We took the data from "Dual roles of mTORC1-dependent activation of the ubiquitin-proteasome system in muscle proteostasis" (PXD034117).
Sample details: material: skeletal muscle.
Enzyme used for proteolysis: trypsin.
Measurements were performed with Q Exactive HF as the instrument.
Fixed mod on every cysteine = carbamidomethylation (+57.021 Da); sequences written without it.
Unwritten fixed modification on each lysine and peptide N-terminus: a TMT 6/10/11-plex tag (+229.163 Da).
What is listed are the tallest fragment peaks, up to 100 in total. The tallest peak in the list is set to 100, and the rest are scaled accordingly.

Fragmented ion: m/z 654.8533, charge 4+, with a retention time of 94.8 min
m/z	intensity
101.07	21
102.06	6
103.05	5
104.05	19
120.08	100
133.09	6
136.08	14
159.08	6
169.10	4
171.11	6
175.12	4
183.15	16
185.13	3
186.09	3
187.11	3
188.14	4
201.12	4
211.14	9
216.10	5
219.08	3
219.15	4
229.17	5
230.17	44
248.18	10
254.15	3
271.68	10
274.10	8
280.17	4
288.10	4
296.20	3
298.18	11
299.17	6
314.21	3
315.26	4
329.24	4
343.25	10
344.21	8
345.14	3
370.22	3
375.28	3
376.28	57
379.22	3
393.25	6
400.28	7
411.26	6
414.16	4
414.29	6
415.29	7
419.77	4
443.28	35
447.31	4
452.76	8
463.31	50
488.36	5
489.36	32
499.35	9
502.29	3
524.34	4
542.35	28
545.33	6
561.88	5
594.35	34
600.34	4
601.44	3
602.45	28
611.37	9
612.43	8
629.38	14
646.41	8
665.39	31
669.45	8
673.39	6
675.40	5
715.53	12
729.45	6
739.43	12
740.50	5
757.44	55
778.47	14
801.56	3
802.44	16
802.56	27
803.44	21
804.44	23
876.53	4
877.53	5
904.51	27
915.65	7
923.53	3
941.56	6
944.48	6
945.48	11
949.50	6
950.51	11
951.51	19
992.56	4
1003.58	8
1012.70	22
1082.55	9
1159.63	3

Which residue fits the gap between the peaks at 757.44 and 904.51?
A gap of 147.07 fits phenylalanine (F), residue mass 147.07.

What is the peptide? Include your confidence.
NVVSQFVSSMSASADVLAMSK
Match probability: 99%

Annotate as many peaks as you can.
101.07: imm. Q
104.05: imm. M
120.08: imm. F
159.08: internal SA
169.10: internal VS-H2O
185.13: internal LA
187.11: internal VS
216.10: internal SQ
219.08: internal SM
230.17: cleaved tag
274.10: internal SAD
344.21: b1
345.14: internal ASAD
376.28: y1
415.29: a2
443.28: b2
463.31: y2
524.34: b3-H2O
542.35: b3
594.35: y3
611.37: b4-H2O
629.38: b4
665.39: y4
729.45: a5
739.43: b5-H2O
757.44: b5
778.47: y5
877.53: y6
904.51: b6
992.56: y7
1003.58: b7
1159.63: b9-H2O

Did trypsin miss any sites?
Count: 0.

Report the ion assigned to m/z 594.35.
m/z 594.35 corresponds to y3, i.e. the last 3 residues (MSK), charge 1+.

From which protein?
Cytochrome b-c1 complex subunit Rieske, mitochondrial (Uqcrfs1, Q9CR68), residues 131 to 151.

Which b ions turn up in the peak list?
b1, b2, b3, b4, b5, b6 and b7.